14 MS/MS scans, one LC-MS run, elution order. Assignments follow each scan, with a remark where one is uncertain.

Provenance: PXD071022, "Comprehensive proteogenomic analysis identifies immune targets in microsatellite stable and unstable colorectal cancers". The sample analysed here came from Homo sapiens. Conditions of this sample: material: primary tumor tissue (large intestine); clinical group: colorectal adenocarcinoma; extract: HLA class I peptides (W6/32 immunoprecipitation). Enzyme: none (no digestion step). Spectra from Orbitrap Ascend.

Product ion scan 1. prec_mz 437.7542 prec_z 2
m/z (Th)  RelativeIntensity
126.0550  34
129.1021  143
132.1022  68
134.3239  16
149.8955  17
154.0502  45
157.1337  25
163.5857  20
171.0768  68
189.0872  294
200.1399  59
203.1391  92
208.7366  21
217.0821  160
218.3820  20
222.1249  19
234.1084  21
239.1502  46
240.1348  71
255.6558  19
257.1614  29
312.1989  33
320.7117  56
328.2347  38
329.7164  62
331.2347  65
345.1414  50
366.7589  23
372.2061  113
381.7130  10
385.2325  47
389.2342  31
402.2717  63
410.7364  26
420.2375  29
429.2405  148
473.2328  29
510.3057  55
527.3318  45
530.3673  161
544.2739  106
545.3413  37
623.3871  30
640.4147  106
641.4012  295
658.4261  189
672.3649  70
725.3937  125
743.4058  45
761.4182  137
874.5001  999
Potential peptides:
1. SEQKAKAL (prob. 0.99)
Elemental formula: C37H67N11O13
Precursor neutral mass: 873.494 Da
Order not shown by the fragments: S1-E2
Annotated peaks: 874.5001 p, 641.4012 y6-NH3, 189.0872 a2, 658.4261 y6, 530.3673 y5, 217.0821 b2, 429.2405 p-NH3++, 725.3937 b7-H2O, 372.2061 b7++, 544.2739 b5, 203.1391 y2, 672.3649 b6, 132.1022 y1, 331.2347 y3, 402.2717 y4, 329.7164 y6++, 200.1399 internal-KA, 345.1414 b3, 385.2325 y7-H2O++, 743.4058 b7, 328.2347 internal-KAK, 257.1614 internal-QK, 473.2328 b4

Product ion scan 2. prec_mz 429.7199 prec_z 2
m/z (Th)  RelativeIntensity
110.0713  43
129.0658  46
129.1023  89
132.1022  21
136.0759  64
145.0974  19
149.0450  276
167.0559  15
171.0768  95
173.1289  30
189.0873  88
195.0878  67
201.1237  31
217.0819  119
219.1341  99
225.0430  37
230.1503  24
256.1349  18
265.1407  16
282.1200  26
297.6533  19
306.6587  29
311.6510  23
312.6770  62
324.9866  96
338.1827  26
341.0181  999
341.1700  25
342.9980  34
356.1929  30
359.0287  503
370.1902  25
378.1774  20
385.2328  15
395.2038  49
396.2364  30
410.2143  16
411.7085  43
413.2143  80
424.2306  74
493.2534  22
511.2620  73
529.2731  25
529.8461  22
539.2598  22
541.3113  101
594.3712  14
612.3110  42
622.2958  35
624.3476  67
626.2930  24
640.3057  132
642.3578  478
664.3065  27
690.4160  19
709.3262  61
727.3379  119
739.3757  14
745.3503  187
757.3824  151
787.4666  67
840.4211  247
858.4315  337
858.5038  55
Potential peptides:
1. TDTKGHSL (prob. 0.99)
Elemental formula: C35H59N11O14
Precursor neutral mass: 857.425 Da
Order not shown by the fragments: none
Annotated peaks: 642.3578 y6, 858.4315 p, 757.3824 y7, 640.3057 b6, 217.0819 b2, 727.3379 b7, 541.3113 y5, 219.1341 y2, 189.0873 a2, 413.2143 y4, 424.2306 internal-TKGH, 624.3476 y6-H2O, 312.6770 y6-H2O++, 709.3262 b7-H2O, 395.2038 y4-H2O, 110.0713 imm H, 612.3110 a6, 622.2958 b6-H2O, 201.1237 y2-H2O, 356.1929 y3, 282.1200 internal-GHS, 338.1827 y3-H2O, 370.1902 y7-H2O++, 311.6510 b6-H2O++, 132.1022 y1, 410.2143 internal-KGHS, 739.3757 y7-H2O

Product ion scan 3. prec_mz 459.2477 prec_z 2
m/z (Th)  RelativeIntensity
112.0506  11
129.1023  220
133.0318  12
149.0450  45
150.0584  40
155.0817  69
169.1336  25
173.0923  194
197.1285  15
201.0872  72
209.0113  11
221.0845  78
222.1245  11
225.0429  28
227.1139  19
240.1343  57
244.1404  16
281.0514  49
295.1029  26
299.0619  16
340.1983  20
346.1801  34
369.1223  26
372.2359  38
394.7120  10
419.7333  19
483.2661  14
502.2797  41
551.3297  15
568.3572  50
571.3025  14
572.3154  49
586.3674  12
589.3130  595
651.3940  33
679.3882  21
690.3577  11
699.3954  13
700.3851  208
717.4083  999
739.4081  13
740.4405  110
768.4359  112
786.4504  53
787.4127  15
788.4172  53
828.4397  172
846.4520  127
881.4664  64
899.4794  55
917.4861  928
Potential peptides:
1. AEKSRPVM (prob. 0.99)
Elemental formula: C38H68N12O12S
Precursor neutral mass: 916.481 Da
Order not shown by the fragments: P6-V7
Annotated peaks: 717.4083 y6, 917.4861 p, 589.3130 y5, 700.3851 y6-NH3, 173.0923 a2, 828.4397 y7-H2O, 846.4520 y7, 768.4359 b7, 740.4405 a7, 201.0872 b2, 572.3154 b5, 502.2797 y4, 150.0584 y1, 372.2359 internal-KSR, 346.1801 y3, 169.1336 internal-PV-CO, 244.1404 internal-SR, 197.1285 internal-PV, 571.3025 y5-H2O, 699.3954 y6-H2O

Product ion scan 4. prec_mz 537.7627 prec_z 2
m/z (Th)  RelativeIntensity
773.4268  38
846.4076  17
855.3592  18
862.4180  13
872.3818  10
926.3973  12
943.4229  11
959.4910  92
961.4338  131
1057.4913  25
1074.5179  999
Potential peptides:
1. DADREREAI (prob. 0.90)
Elemental formula: C42H71N15O18
Precursor neutral mass: 1073.511 Da
Order not shown by the fragments: A2-D3, R4-E7
Annotated peaks: 1074.5179 p, 959.4910 y8, 773.4268 y6, 855.3592 b7-NH3, 926.3973 b8-NH3, 943.4229 b8, 872.3818 b7

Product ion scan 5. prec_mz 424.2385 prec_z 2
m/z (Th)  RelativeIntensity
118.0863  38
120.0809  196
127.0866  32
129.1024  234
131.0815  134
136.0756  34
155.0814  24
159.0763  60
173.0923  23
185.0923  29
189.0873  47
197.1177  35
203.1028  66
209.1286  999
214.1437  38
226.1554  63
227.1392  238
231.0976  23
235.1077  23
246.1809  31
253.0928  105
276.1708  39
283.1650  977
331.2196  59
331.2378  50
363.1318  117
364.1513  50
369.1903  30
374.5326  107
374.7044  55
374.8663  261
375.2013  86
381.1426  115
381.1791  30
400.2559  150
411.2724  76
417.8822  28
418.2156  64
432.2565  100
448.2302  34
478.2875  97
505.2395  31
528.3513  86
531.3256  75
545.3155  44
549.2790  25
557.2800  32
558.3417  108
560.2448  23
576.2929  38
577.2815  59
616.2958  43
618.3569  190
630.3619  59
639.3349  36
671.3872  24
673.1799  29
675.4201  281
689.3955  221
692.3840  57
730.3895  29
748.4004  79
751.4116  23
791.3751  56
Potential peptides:
1. GDFKGPKV (prob. 0.90)
Elemental formula: C39H62N10O11
Precursor neutral mass: 846.462 Da
Order not shown by the fragments: G1-D2
Annotated peaks: 675.4201 y6, 120.0809 imm F, 400.2559 y4, 528.3513 y5, 118.0863 y1, 246.1809 y2, 505.2395 b5, 730.3895 b7

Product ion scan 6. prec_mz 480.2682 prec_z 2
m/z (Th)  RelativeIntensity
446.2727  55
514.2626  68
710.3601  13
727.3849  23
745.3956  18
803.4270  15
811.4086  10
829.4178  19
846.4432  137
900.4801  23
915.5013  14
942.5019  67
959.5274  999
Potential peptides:
1. RELDGRTL (prob. 0.90)
Elemental formula: C39H70N14O14
Precursor neutral mass: 958.522 Da
Order not shown by the fragments: E2-D4, G5-R6, T7-L8
Annotated peaks: 959.5274 p, 514.2626 b4, 446.2727 y4, 727.3849 b6, 803.4270 y7, 710.3601 b6-NH3, 811.4086 b7-NH3

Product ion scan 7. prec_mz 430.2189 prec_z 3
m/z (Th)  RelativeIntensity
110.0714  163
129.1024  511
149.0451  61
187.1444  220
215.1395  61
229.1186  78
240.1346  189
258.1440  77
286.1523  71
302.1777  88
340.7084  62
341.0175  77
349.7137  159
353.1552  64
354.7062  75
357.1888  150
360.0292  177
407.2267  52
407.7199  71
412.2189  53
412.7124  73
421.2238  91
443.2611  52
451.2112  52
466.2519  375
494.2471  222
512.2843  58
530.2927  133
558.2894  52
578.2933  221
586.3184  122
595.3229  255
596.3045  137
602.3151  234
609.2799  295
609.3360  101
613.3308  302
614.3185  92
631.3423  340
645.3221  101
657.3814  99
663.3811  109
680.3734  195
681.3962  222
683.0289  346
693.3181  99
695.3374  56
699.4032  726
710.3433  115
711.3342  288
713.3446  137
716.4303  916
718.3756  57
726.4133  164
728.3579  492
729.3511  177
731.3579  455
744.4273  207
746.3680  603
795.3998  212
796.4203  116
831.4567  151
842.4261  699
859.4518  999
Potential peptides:
1. REAHDAFRSSL (prob. 0.90)
Elemental formula: C54H85N19O18
Precursor neutral mass: 1287.635 Da
Order not shown by the fragments: R1-E2, F7-L11
Annotated peaks: 466.2519 a4, 609.2799 b5, 494.2471 b4, 795.3998 y7, 680.3734 y6, 110.0714 imm H, 357.1888 b3, 609.3360 y5, 286.1523 b2

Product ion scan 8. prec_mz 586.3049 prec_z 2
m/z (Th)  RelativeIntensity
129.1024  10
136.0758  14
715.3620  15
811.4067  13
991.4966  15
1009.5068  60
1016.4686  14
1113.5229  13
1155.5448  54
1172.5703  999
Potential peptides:
1. KYITNKEEF (prob. 0.60)
2. none of these (prob. 0.40)
Precursor neutral mass: 1170.595 Da
Annotated peaks: 136.0758 imm Y

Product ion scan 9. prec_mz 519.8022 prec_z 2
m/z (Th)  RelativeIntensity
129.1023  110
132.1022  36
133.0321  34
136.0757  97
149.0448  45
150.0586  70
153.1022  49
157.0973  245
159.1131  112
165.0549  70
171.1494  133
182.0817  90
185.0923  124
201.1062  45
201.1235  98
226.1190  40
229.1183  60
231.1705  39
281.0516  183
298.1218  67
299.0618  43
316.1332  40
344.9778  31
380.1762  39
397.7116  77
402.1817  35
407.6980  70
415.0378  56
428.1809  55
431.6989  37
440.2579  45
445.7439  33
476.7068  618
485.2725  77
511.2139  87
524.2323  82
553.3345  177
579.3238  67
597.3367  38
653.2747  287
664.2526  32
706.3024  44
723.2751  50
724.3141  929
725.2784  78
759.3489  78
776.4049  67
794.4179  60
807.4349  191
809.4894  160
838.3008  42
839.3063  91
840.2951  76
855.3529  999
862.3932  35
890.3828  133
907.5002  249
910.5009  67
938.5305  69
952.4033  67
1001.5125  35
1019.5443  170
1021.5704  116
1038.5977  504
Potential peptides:
1. KEAIHSQLL (prob. 0.90)
Elemental formula: C46H79N13O14
Precursor neutral mass: 1037.590 Da
Order not shown by the fragments: E2-I4, S6-Q7
Annotated peaks: 1038.5977 p, 907.5002 b8, 397.7116 b7++, 579.3238 b5, 910.5009 y8, 776.4049 b7-H2O, 794.4179 b7, 597.3367 y5, 132.1022 y1, 445.7439 b8-NH3++
Probably mixed in: SPMAERSMM, charge 2, m/z 520.22; its peaks: 150.0586 y1, 185.0923 b2, 316.1332 b3, 524.2323 y4, 653.2747 y5, 724.3141 y6, 759.3489 b7, 855.3529 y7, 890.3828 b8, 952.4033 y8

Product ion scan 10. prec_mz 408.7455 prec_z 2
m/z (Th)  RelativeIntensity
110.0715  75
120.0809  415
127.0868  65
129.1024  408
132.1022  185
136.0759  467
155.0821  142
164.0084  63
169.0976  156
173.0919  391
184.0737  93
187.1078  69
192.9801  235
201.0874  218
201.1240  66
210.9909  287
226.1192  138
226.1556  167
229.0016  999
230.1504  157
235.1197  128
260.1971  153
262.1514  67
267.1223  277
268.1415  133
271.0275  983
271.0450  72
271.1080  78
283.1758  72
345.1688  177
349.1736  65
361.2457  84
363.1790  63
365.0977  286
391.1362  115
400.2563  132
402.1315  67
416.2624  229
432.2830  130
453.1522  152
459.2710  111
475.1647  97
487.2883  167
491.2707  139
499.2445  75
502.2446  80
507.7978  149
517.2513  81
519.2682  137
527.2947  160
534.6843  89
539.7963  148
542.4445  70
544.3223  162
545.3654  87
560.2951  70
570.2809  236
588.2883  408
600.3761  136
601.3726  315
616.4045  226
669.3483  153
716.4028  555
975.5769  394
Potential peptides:
1. AEALATKL (prob. 0.90)
Elemental formula: C36H65N9O12
Precursor neutral mass: 815.476 Da
Order not shown by the fragments: A1-E2
Annotated peaks: 173.0919 a2, 616.4045 y6, 201.0874 b2, 132.1022 y1, 260.1971 y2, 432.2830 y4, 545.3654 y5, 361.2457 y3

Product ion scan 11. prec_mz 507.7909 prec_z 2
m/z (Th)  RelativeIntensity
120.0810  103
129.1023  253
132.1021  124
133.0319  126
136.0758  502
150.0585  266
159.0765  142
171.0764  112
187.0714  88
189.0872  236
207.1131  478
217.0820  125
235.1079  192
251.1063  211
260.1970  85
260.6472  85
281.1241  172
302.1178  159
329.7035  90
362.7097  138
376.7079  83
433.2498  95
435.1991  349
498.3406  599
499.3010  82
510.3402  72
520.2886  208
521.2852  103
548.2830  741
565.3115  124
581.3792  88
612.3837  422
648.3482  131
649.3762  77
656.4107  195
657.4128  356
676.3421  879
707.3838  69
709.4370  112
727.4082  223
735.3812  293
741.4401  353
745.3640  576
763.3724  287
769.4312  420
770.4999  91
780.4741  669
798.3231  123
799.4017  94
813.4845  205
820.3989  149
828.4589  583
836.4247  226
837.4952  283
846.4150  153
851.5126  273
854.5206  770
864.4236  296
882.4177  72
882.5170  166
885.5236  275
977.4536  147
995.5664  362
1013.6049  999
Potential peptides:
1. YAAQAHLKL (prob. 0.99)
Elemental formula: C47H75N13O12
Precursor neutral mass: 1013.567 Da
Order not shown by the fragments: H6-L7
Annotated peaks: 780.4741 y7, 136.0758 imm Y, 207.1131 a2, 851.5126 y8, 235.1079 b2, 132.1021 y1, 709.4370 y6, 581.3792 y5, 260.1970 y2, 510.3402 y4
Probably mixed in: GETDNPRLL, charge 2, m/z 507.77; its peaks: 187.0714 b2, 498.3406 y4, 612.3837 y5, 727.4082 y6, 828.4589 y7

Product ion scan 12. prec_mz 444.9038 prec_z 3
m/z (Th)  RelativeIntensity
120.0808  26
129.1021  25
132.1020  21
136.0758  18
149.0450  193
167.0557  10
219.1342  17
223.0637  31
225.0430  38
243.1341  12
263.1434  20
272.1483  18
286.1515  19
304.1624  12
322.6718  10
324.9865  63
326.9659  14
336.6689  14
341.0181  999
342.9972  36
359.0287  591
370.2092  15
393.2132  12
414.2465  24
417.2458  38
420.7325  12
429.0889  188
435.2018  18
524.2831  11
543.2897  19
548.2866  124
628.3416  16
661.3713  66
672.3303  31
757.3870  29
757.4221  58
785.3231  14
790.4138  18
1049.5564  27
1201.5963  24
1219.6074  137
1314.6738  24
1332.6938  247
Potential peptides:
1. REKEELMERL (prob. 0.90)
Elemental formula: C55H97N17O19S
Precursor neutral mass: 1331.690 Da
Order not shown by the fragments: R1-E2, E8-R9
Annotated peaks: 1332.6938 p, 548.2866 y4, 661.3713 y5, 417.2458 y3, 672.3303 b5, 414.2465 b3, 1201.5963 b9, 132.1020 y1, 263.1434 b4-H2O++, 286.1515 b2, 543.2897 b4, 790.4138 y6, 272.1483 b4++, 336.6689 b5++, 393.2132 b6++, 524.2831 y8++, 322.6718 y5-NH3++

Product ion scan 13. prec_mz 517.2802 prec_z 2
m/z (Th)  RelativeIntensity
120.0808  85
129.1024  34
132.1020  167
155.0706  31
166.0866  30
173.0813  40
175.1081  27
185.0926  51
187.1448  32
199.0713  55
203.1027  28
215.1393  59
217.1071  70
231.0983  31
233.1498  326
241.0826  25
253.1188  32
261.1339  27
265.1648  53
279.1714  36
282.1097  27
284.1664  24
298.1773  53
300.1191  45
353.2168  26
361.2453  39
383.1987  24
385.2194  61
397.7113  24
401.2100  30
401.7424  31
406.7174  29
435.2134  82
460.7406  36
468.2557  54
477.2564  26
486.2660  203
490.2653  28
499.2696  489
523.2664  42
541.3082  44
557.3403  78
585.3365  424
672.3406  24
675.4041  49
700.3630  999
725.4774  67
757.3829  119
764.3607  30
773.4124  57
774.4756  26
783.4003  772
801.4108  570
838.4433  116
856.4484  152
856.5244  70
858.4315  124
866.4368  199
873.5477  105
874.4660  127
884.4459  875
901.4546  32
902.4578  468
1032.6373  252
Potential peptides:
1. REVTVDTTL (prob. 0.99)
Elemental formula: C43H76N12O17
Precursor neutral mass: 1032.546 Da
Order not shown by the fragments: R1-V3
Annotated peaks: 700.3630 b6, 884.4459 b8-H2O, 783.4003 b7-H2O, 801.4108 b7, 902.4578 b8, 585.3365 b5, 233.1498 y2, 486.2660 b4, 132.1020 y1, 874.4660 a8, 557.3403 a5, 385.2194 b3, 215.1393 y2-H2O, 773.4124 a7, 468.2557 b4-H2O, 185.0926 internal-TT-H2O, 401.2100 b7++, 203.1027 internal-TT, 175.1081 internal-TT-CO, 284.1664 b5-H2O++

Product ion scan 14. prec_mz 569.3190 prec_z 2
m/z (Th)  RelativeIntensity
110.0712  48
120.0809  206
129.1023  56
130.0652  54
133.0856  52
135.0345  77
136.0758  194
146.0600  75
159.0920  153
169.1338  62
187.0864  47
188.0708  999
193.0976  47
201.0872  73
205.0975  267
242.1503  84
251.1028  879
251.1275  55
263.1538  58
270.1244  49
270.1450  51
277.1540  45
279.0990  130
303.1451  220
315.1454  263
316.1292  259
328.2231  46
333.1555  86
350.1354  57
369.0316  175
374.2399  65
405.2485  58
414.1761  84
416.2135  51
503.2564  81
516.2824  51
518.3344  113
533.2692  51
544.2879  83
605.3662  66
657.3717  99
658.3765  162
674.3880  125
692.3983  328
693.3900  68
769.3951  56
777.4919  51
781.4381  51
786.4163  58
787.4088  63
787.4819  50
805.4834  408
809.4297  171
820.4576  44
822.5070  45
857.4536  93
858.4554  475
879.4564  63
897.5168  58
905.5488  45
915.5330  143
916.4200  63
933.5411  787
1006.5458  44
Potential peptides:
1. KYLLSSIQW (prob. 0.99)
Elemental formula: C55H84N12O14
Precursor neutral mass: 1136.623 Da
Order not shown by the fragments: K1-L3
Annotated peaks: 933.5411 b8, 805.4834 b7, 692.3983 b6, 205.0975 y1, 315.1454 y2-H2O, 316.1292 y2-NH3, 136.0758 imm Y, 159.0920 imm W, 915.5330 b8-H2O, 674.3880 b6-H2O, 518.3344 b4, 333.1555 y2, 605.3662 b5, 405.2485 b3, 533.2692 y4, 777.4919 a7, 416.2135 internal-SSIQ, 187.0864 y1-H2O, 905.5488 a8
Probably mixed in: DYAELLQHF, charge 2, m/z 568.27; its peaks: 279.0990 b2, 303.1451 y2, 350.1354 b3, 544.2879 y4, 657.3717 y5, 786.4163 y6, 857.4536 y7